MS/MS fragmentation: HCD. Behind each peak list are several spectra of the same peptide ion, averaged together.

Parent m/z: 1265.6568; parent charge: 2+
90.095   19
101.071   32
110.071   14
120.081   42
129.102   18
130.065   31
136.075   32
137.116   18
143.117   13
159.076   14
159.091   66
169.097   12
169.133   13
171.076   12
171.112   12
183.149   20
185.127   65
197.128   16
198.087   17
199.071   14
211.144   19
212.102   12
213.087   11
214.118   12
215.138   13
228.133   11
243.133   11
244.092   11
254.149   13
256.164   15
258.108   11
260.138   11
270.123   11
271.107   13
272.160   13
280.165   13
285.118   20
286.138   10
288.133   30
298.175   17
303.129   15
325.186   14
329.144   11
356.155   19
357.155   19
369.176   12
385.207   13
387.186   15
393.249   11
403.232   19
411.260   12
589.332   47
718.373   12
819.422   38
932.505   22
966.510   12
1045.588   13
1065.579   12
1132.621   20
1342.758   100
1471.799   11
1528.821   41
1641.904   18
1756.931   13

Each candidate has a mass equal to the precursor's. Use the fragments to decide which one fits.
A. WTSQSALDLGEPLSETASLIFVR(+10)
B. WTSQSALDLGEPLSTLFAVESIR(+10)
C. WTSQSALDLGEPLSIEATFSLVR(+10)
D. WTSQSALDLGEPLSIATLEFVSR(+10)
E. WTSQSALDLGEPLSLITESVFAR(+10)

E, that is, WTSQSALDLGEPLSLITESVFAR(+10).

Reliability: 0.99
Assigned peaks:
185.127	y1
256.164	y2
403.232	y3
589.332	y5
718.373	y6
819.422	y7
932.505	y8
1045.588	y9
1132.621	y10
1342.758	y12
1471.799	y13
1528.821	y14
1641.904	y15
1756.931	y16
288.133	b2
270.123	b2-H2O
357.155	b3-H2O
260.138	a2
143.117	LG-CO internal
159.076	SA internal
171.112	LG internal
183.149	PL-CO internal
197.128	IT-H2O internal
211.144	PL internal
215.138	IT internal
254.149	SAL-H2O internal
272.160	SAL internal
280.165	PLS-H2O internal
285.118	SQS-H2O internal
286.138	DLG internal
298.175	PLS internal
303.129	SQS internal
387.186	SALD internal
411.260	PLSL internal
101.071	imm Q
120.081	imm F
159.091	imm W